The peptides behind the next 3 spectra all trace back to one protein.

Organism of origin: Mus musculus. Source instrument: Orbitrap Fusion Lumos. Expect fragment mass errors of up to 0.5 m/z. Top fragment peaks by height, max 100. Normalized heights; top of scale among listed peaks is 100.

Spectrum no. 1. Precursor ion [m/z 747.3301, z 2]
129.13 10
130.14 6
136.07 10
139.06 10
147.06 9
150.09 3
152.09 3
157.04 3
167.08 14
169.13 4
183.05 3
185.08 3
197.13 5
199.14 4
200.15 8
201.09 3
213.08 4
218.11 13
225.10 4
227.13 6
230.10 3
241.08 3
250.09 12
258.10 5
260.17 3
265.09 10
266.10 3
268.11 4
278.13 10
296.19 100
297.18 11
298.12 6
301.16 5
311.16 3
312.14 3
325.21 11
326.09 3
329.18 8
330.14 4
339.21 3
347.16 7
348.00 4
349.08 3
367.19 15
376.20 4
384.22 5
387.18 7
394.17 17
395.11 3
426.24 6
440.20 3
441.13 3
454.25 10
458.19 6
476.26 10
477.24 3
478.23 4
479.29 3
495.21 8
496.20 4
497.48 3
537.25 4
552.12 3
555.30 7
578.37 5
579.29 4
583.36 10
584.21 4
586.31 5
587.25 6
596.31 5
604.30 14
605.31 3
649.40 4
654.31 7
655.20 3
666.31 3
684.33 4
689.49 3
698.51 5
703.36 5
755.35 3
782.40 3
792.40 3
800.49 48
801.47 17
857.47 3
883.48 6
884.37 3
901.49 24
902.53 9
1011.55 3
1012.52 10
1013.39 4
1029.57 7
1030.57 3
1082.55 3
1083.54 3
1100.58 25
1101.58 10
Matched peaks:
147.06: y1 +K
218.11: y2 +A
347.16: y3 +E
476.26: y4 +E
604.30: y5 +Q
703.36: y6 +V
800.49: y7 +P
901.49: y8 +T
1029.57: y9 +Q
1100.58: y10 +A
265.09: b2 +S[Phospho]P
394.17: b3 +E
129.13: y1-H2O
200.15: y2-H2O
329.18: y3-H2O
586.31: y5-H2O
587.25: y5-NH3
782.40: y7-H2O
883.48: y8-H2O
1011.55: y9-H2O
1012.52: y9-NH3
1082.55: y10-H2O
1083.54: y10-NH3
167.08: b2-H3PO4
296.19: b3-H3PO4
376.20: b3-H2O
367.19: b4-H3PO4
495.21: b5-H3PO4
596.31: b6-H3PO4
792.40: b8-H3PO4
666.31: a6
395.11: b3 isotope
477.24: y4 isotope
605.31: y5 isotope
801.47: y7 isotope
902.53: y8 isotope
1013.39: y9-NH3 isotope
1030.57: y9 isotope
1101.58: y10 isotope
Candidate sequences:
#1 S[Phospho]PEAQTPVQEEAK (prob. 99%)

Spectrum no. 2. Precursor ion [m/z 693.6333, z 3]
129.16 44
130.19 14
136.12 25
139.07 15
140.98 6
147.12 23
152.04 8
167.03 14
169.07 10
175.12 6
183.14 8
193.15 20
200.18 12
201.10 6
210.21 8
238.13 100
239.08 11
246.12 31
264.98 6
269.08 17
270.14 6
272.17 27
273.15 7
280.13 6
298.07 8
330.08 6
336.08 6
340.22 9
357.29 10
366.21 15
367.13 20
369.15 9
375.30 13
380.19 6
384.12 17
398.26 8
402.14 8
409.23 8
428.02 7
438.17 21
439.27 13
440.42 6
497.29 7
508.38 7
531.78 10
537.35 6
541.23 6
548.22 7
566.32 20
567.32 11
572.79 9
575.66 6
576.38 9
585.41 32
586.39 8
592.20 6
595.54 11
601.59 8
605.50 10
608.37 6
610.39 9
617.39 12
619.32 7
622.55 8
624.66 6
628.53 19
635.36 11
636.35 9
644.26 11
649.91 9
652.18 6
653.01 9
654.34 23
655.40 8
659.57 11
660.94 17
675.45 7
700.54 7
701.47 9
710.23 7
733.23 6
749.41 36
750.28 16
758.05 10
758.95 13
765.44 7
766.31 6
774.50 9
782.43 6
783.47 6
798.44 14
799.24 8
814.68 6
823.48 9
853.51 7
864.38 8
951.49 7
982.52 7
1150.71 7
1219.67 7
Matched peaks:
147.12: y1 +K
246.12: y2 +V
375.30: y3 +E
585.41: y5 +PI
951.49: y8 +AKS[Phospho]
264.98: b2 +S[Phospho]P
336.08: b3 +A
129.16: y1-H2O
357.29: y3-H2O
654.34: y6-H3PO4
782.43: y7-H3PO4
853.51: y8-H3PO4
1150.71: y11-H3PO4
659.57: y12-H3PO4²⁺
758.95: y14-H3PO4²⁺
823.48: y15-H3PO4²⁺
167.03: b2-H3PO4
238.13: b3-H3PO4
438.17: b5-H3PO4
566.32: b6-H3PO4
733.23: b7-H3PO4
367.13: b4-H3PO4 or b7-H3PO4²⁺
586.39: y5 isotope
655.40: y6-H3PO4 isotope
Candidate sequences:
#1 S[Phospho]PAEAKS[Phospho]PAEAKS[Phospho]PIEVK (prob. 99%)

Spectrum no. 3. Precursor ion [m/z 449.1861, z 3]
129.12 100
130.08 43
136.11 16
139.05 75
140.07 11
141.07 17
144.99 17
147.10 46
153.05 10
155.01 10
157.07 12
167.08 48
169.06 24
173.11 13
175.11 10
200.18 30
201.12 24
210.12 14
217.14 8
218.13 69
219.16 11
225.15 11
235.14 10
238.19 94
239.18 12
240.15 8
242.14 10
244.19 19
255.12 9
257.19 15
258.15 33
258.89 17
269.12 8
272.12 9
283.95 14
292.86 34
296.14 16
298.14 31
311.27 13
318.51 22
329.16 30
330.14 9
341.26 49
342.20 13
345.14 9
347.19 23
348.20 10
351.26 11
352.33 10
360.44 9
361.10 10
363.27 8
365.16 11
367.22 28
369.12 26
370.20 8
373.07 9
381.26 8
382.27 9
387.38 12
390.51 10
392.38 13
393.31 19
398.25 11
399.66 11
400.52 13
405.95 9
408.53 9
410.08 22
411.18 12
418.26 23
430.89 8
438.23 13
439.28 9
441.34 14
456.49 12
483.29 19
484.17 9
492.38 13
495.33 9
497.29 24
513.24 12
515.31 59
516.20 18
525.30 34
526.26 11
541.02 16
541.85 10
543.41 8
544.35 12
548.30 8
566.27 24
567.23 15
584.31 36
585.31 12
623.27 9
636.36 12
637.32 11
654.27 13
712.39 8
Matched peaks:
147.10: y1 +K
218.13: y2 +A
347.19: y3 +E
418.26: y4 +A
515.31: y5 +P
258.15: y5²⁺
441.34: y8²⁺ +AKS[Phospho]
129.12: y1-H2O
200.18: y2-H2O
292.86: y6-H3PO4²⁺
167.08: b2-H3PO4
438.23: b5-H3PO4
566.27: b6-H3PO4
238.19: b3-H3PO4 or y7-H3PO4³⁺
516.20: y5 isotope
Candidate sequences:
#1 S[Phospho]PAEAKS[Phospho]PAEAK (prob. 99%)

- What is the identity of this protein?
  Neurofilament heavy polypeptide (Nefh, P19246).

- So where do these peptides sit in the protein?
  SPAEAKSPAEAK (601-612), SPAEAKSPAEAKSPIEVK (751-768), SPEAQTPVQEEAK (834-846).

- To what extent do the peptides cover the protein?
  Coverage = 43/1090 residues = 4%.